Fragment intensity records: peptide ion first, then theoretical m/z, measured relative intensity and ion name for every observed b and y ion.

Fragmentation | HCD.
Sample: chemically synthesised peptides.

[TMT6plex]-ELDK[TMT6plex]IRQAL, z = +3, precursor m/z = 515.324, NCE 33
479.324	100 y6++
529.337	52 b5++
472.794	46 b4++
587.324	44 b3
472.297	22 b2
593.379	20 y8++
607.387	17 b6++
132.102	13 y1
359.213	11 b1
203.139	9 y2
487.299	6 y4
536.837	6 y7++
600.383	5 y5

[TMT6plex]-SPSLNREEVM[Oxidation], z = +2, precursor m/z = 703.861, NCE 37
571.804	100 b8++
317.202	84 b1
614.371	39 b4
621.338	32 b9++
501.287	29 b3
442.761	23 b6++
728.414	23 b5
166.053	19 y1
507.283	16 b7++
1090.520	13 y9
265.122	6 y2
1142.600	6 b8

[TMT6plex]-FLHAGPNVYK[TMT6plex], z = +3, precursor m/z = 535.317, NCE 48
490.323	100 b2
377.239	83 b1
376.276	32 y1
314.194	31 b3++
539.339	31 y2
627.382	16 b3
638.407	7 y3
349.713	5 b4++
698.419	4 b4
752.450	4 y4
755.440	3 b5
483.772	1 b7++

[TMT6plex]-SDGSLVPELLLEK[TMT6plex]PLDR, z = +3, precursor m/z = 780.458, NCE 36
788.435	100 b6
689.367	74 b5
175.119	58 y1
776.469	57 y11++
1083.127	35 b16++
1551.931	32 y11
429.274	27 y5++
500.283	27 y4
576.283	27 b4
1014.531	26 b8
1099.667	26 y7
432.229	24 b2
663.421	23 y9++
986.583	23 y6
920.545	19 b13++
1212.751	16 y8
857.541	14 y5
954.572	12 y15++
1127.615	12 b9
550.337	10 y7++
606.879	10 y8++
1240.699	7 b10
1325.835	7 y9
317.202	6 b1
493.795	5 y6++
489.251	4 b3
1454.878	4 y10
1482.825	4 b12
290.146	3 y2
1012.085	3 y16++
1025.614	3 b15++
1353.783	3 b11
727.943	2 y10++
882.545	2 y13++
885.488	2 b7
926.061	2 y14++

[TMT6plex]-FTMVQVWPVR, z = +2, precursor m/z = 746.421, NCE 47
609.327	100 b3
175.119	75 y1
708.395	66 b4
478.286	60 b2
836.454	57 b5
377.239	42 b1
371.240	31 y3
557.319	14 y4
935.522	7 b6
656.388	6 y5
883.515	5 y7
1115.603	5 y9
784.446	4 y6
274.187	3 y2
1014.555	3 y8

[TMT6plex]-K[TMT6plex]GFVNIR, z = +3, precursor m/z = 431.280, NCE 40
175.119	100 y1
396.263	80 b3++
502.818	67 b5++
445.797	35 b4++
705.404	19 y6
288.203	15 y2
322.728	15 b2++
402.246	13 y3
559.360	13 b6++
501.314	9 y4
294.218	7 b1++
648.383	5 y5
791.518	3 b3